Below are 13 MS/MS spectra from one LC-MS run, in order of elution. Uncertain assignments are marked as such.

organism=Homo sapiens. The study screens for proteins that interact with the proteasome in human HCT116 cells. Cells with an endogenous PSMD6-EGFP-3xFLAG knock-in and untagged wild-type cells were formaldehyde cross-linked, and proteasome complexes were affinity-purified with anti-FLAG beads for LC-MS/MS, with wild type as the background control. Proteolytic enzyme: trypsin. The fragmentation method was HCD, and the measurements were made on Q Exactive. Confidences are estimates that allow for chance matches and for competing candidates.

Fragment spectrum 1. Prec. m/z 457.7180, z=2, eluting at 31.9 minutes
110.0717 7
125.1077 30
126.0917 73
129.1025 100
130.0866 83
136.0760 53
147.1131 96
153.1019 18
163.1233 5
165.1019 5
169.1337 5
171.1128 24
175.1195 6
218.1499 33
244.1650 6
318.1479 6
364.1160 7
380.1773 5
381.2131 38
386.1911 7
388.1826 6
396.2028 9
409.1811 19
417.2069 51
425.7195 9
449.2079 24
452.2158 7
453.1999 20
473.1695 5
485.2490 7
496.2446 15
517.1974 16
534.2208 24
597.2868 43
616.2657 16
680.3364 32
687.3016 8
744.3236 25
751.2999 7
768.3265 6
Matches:
- [Acetyl]-KM[Oxidation]TDYAK - 90%
Ion assignments: 129.1025: y1-H2O; 130.0866: y1-NH3; 136.0760: imm. Y; 147.1131: y1; 171.1128: b1; 218.1499: y2; 318.1479: b2; 364.1160: internal M[Oxidation]TD; 381.2131: y3; 425.7195: precursor-CH4SO^2; 449.2079: precursor-NH3^2; 496.2446: y4; 517.1974: b4-NH3; 534.2208: b4; 597.2868: y5; 744.3236: y6; 751.2999: b6-NH3; 768.3265: b6

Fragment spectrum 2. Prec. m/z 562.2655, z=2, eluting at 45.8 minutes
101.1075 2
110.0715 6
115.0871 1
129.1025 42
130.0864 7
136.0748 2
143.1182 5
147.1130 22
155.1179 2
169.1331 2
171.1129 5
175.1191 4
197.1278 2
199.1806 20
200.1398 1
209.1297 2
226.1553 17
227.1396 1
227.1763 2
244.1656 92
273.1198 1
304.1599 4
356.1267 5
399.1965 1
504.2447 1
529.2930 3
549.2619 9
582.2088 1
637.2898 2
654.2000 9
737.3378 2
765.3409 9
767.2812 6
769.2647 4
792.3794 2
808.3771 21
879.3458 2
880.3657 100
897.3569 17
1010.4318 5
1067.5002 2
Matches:
- IINADSEDPK plus a sodium ion in place of a proton (+21.982 Da), site not determined - 90%
Ion assignments: 101.1075: imm. K; 129.1025: y1-H2O; 130.0864: y1-NH3; 147.1130: y1; 199.1806: a2; 226.1553: y2-H2O; 227.1396: y2-NH3; 227.1763: b2; 244.1656: y2; 549.2619: b5; 765.3409: b7; 879.3458: y8-H2O; 880.3657: b8; 897.3569: y8; 1010.4318: y9

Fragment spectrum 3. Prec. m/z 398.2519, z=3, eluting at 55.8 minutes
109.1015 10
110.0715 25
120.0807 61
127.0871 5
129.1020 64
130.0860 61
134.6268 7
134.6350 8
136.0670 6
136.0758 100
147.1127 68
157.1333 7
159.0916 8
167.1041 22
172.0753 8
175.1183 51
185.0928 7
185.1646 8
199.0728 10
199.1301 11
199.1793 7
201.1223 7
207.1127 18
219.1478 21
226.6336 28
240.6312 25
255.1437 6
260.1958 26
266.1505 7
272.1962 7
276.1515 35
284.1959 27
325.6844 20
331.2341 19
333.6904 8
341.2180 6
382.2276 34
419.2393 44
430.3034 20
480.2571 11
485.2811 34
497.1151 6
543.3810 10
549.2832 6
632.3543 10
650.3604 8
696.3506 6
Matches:
- [Delta:H(2)C(2)]-SKTHAVLVALK - 45%
Ion assignments: 110.0715: imm. H; 129.1020: y1-H2O; 130.0860: y1-NH3; 147.1127: y1; 240.6312: b4^2; 260.1958: y2; 272.1962: y5^2; 276.1515: b5^2; 284.1959: internal AVL; 325.6844: b6^2; 331.2341: y3; 382.2276: b7^2; 430.3034: y4; 480.2571: b4; 543.3810: y5; 632.3543: b6-H2O; 650.3604: b6

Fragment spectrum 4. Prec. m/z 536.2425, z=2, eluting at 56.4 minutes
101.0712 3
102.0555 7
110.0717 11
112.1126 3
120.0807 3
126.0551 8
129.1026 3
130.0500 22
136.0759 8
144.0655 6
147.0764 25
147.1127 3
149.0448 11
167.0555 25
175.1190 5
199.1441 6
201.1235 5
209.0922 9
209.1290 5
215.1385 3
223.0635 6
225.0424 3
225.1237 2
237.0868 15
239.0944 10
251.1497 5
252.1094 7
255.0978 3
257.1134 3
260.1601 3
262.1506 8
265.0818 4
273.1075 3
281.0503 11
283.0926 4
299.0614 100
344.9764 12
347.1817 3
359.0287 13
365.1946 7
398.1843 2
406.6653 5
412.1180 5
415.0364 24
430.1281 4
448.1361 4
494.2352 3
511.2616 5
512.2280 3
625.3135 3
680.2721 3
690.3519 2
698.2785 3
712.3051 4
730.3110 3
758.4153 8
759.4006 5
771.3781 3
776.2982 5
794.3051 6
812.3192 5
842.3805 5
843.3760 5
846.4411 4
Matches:
- [Acetyl]-EEM[Oxidation]IHNLQ - 85%
Ion assignments: 101.0712: imm. Q; 102.0555: imm. E; 110.0717: imm. H; 130.0500: y1-NH3; 144.0655: a1; 147.0764: y1; 260.1601: y2; 273.1075: a2; 283.0926: b2-H2O; 365.1946: internal IHN; 398.1843: internal M[Oxidation]IH; 406.6653: b6^2; 430.1281: b3-H2O; 448.1361: b3; 494.2352: y4-NH3; 511.2616: y4; 512.2280: internal M[Oxidation]IHN; 680.2721: b5-H2O; 698.2785: b5; 771.3781: y6; 794.3051: b6-H2O; 812.3192: b6

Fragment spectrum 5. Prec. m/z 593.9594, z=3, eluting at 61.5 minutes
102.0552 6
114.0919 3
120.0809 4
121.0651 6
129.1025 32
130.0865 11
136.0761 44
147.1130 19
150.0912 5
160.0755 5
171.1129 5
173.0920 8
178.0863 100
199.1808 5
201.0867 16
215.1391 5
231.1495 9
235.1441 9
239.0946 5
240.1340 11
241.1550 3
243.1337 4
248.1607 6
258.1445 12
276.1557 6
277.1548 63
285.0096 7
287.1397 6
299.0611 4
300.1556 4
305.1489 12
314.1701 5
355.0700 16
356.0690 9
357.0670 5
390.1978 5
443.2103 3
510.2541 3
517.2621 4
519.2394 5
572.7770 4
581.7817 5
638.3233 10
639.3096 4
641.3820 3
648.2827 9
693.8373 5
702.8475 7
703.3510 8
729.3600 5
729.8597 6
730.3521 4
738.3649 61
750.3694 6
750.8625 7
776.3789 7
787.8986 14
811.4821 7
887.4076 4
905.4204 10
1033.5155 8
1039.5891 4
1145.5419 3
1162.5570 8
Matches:
- [Acetyl]-YVAEIEKEKEENEK - 85%
Ion assignments: 102.0552: imm. E; 129.1025: y1-H2O; 130.0865: y1-NH3; 136.0761: imm. Y; 147.1130: y1; 171.1129: internal VA; 173.0920: internal AE-CO; 178.0863: a1; 201.0867: internal AE; 215.1391: internal EI-CO; 243.1337: internal EI; 258.1445: y2-H2O; 276.1557: y2; 277.1548: a2; 287.1397: b2-H2O; 300.1556: internal VAE; 305.1489: b2; 314.1701: internal AEI; 390.1978: y3; 443.2103: internal AEIE; 517.2621: y8^2; 519.2394: y4; 572.7770: y9-H2O^2; 581.7817: y9^2; 638.3233: y10^2; 648.2827: y5; 693.8373: y11-H2O^2; 702.8475: y11^2; 703.3510: y11^2+i; 729.3600: y12-H2O^2; 729.8597: y12-H2O^2+i; 738.3649: y12^2; 776.3789: y6; 787.8986: y13^2; 887.4076: y7-H2O; 905.4204: y7; 1033.5155: y8; 1145.5419: y9-NH3; 1162.5570: y9

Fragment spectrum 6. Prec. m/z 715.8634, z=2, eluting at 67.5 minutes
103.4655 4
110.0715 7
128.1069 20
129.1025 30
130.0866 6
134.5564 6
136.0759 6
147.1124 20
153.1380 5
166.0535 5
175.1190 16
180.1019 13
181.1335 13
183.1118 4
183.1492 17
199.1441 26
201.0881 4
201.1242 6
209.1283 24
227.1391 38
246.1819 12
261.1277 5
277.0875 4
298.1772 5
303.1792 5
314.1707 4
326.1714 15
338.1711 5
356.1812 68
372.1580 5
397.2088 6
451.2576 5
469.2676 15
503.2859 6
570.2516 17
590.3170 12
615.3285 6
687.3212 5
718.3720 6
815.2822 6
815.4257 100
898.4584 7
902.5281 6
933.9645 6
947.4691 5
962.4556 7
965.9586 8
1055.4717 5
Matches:
- [Acetyl]-IAELM[Oxidation]PGASGAEVK - 85%
Ion assignments: 128.1069: a1; 129.1025: y1-H2O; 130.0866: y1-NH3; 147.1124: y1; 199.1441: a2; 201.0881: internal AE; 209.1283: b2-H2O; 227.1391: b2; 246.1819: y2; 261.1277: internal LM[Oxidation]; 314.1707: internal AEL; 338.1711: b3-H2O; 356.1812: b3; 451.2576: b4-H2O; 469.2676: b4; 503.2859: y5; 590.3170: y6; 718.3720: y8; 815.4257: y9; 898.4584: y10-CH4SO; 962.4556: y10

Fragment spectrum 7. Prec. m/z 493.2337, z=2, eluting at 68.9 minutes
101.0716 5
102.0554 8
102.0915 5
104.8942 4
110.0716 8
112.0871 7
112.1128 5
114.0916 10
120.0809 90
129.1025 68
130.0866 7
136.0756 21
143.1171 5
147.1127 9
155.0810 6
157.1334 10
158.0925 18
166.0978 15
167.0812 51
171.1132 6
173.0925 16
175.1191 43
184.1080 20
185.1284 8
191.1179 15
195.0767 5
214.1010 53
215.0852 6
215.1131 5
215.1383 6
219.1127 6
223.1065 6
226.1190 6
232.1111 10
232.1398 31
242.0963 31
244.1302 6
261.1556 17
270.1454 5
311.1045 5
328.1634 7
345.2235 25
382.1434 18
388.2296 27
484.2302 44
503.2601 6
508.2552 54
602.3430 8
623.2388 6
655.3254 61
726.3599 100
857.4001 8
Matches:
- QMAFM[Dioxidation]LGR - 90%
Ion assignments: 101.0716: a1; 112.0871: imm. R-NH3; 120.0809: imm. F; 143.1171: internal LG-CO; 158.0925: y1-NH3; 171.1132: internal LG; 175.1191: y1; 191.1179: internal AF-CO; 215.1131: y2-NH3; 219.1127: internal AF; 232.1111: a2; 232.1398: y2; 242.0963: b2-H2O; 311.1045: internal FM[Dioxidation]; 328.1634: y5^2; 345.2235: y3; 382.1434: internal AFM[Dioxidation]; 484.2302: precursor-H2O^2; 508.2552: y4; 623.2388: b5-H2O; 655.3254: y5; 726.3599: y6; 857.4001: y7

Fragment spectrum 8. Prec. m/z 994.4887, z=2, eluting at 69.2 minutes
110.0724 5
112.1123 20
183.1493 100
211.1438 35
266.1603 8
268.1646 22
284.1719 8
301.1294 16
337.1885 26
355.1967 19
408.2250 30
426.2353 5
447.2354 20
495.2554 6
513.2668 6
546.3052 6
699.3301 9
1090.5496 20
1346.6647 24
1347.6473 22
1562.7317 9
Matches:
- [Delta:H(2)C(2)]-AIGSASEGAQSSLQEVYHK - 90%
Ion assignments: 110.0724: imm. H; 183.1493: a2; 211.1438: b2; 266.1603: y2-H2O; 268.1646: b3; 284.1719: y2; 301.1294: internal YH; 337.1885: b4-H2O; 355.1967: b4; 408.2250: b5-H2O; 426.2353: b5; 447.2354: y3; 495.2554: b6-H2O; 513.2668: b6; 546.3052: y4; 699.3301: b8; 1090.5496: y9; 1346.6647: y12; 1562.7317: y14

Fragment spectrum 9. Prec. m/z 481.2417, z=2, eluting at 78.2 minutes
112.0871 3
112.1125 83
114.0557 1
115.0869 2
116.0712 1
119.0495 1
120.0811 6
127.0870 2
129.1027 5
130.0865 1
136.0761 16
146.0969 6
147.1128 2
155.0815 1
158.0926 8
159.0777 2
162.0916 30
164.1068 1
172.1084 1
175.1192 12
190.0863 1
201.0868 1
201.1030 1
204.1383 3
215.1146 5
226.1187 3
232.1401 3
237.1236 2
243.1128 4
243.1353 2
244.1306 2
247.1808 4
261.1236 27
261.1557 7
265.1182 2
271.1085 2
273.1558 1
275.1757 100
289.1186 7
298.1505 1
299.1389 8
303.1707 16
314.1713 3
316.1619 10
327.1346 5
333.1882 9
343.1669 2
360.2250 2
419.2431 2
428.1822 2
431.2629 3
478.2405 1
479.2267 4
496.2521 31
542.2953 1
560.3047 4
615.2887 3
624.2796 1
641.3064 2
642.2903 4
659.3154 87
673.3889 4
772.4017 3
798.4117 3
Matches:
- [Delta:H(2)C(2)]-YLYYTGR - 85%
Ion assignments: 112.0871: imm. R-NH3; 136.0761: imm. Y; 158.0926: y1-NH3; 159.0777: internal TG; 162.0916: a1; 175.1192: y1; 190.0863: b1; 215.1146: y2-NH3; 232.1401: y2; 237.1236: internal YT-CO; 265.1182: internal YT; 275.1757: a2; 299.1389: internal YY-CO; 303.1707: b2; 316.1619: y3-NH3; 327.1346: internal YY; 333.1882: y3; 428.1822: internal YYT; 478.2405: y4-H2O; 479.2267: y4-NH3; 496.2521: y4; 641.3064: y5-H2O; 642.2903: y5-NH3; 659.3154: y5; 772.4017: y6

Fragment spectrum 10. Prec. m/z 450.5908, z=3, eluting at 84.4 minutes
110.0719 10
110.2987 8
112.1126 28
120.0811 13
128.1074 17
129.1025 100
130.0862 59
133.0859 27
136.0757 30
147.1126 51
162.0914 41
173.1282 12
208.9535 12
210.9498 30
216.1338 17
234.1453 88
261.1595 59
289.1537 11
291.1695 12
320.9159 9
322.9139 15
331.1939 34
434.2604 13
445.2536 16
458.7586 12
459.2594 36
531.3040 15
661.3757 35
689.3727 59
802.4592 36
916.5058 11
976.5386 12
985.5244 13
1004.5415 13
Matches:
- [Delta:H(2)C(2)]-YVRPFLNSISK - 85%
Ion assignments: 120.0811: imm. F; 129.1025: y1-H2O; 130.0862: y1-NH3; 136.0757: imm. Y; 147.1126: y1; 162.0914: a1; 216.1338: y2-H2O; 234.1453: y2; 261.1595: a2; 289.1537: b2; 331.1939: y6^2; 434.2604: y4; 445.2536: b3; 458.7586: b7^2; 531.3040: y9^2; 661.3757: y6; 689.3727: b5; 802.4592: b6; 916.5058: b7; 985.5244: b8-H2O

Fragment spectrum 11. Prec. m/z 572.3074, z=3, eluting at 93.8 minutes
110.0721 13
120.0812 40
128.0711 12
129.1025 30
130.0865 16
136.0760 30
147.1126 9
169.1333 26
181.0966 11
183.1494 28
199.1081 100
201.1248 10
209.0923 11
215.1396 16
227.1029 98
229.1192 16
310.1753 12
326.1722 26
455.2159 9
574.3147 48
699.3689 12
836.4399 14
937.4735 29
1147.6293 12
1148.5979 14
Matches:
- [Delta:H(2)C(2)]-EAVELPLTHFELYK - 85%
Ion assignments: 110.0721: imm. H; 120.0812: imm. F; 128.0711: a1; 129.1025: y1-H2O; 130.0865: y1-NH3; 136.0760: imm. Y; 147.1126: y1; 199.1081: a2; 201.1248: internal VE-CO; 209.0923: b2-H2O; 215.1396: internal LT; 227.1029: b2; 229.1192: internal VE; 310.1753: y2; 326.1722: b3; 455.2159: b4; 574.3147: y9^2; 699.3689: y5; 836.4399: y6; 937.4735: y7; 1147.6293: y9

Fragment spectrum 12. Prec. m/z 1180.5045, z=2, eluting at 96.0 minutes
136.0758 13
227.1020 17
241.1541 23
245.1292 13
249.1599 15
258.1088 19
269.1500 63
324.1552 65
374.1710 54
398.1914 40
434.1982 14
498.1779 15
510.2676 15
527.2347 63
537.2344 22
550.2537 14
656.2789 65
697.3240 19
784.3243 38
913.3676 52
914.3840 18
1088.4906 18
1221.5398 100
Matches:
- [Delta:H(2)C(2)]-IEEEEQEPEPPEPFEYIDD - 40%
Ion assignments: 136.0758: imm. Y; 227.1020: internal EP; 241.1541: a2; 245.1292: internal PF; 258.1088: internal EQ; 269.1500: b2; 324.1552: internal PEP; 374.1710: internal EPF; 398.1914: b3; 527.2347: b4; 537.2344: internal PFEY; 550.2537: internal PEPPE; 656.2789: b5; 697.3240: internal PPEPFE; 784.3243: b6; 913.3676: b7; 1221.5398: y10

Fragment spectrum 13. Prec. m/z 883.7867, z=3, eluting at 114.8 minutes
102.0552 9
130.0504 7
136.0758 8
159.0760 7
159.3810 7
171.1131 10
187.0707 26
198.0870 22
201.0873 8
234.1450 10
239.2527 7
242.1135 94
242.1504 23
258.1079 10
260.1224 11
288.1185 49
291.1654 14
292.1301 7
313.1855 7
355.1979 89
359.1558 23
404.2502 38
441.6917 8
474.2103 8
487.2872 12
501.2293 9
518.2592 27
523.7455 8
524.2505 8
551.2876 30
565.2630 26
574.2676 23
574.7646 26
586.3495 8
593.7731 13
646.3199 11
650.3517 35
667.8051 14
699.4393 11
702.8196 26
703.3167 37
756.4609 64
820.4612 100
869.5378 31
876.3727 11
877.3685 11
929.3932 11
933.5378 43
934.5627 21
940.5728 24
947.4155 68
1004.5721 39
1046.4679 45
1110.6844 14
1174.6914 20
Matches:
- [Delta:H(2)C(2)]-TNLYQDDAVTGEAAGLALGLVM[Oxidation]LGSK - 85%
Ion assignments: 102.0552: imm. E; 136.0758: imm. Y; 159.0760: internal TG; 171.1131: internal AV; 187.0707: internal DA; 201.0873: internal EA; 234.1450: y2; 242.1135: b2; 242.1504: internal AGL; 258.1079: internal GEA; 288.1185: internal TGE; 291.1654: y3; 292.1301: internal YQ; 313.1855: internal AAGL; 355.1979: b3; 359.1558: internal TGEA; 404.2502: y4; 487.2872: y5-CH4SO; 501.2293: b4-NH3; 518.2592: b4; 551.2876: y5; 646.3199: b5; 650.3517: y6; 699.4393: y7-CH4SO; 756.4609: y8-CH4SO; 820.4612: y8; 876.3727: b7; 877.3685: b7+i; 929.3932: b8-H2O; 933.5378: y9; 947.4155: b8; 1004.5721: y10; 1046.4679: b9; 1110.6844: y12-CH4SO; 1174.6914: y12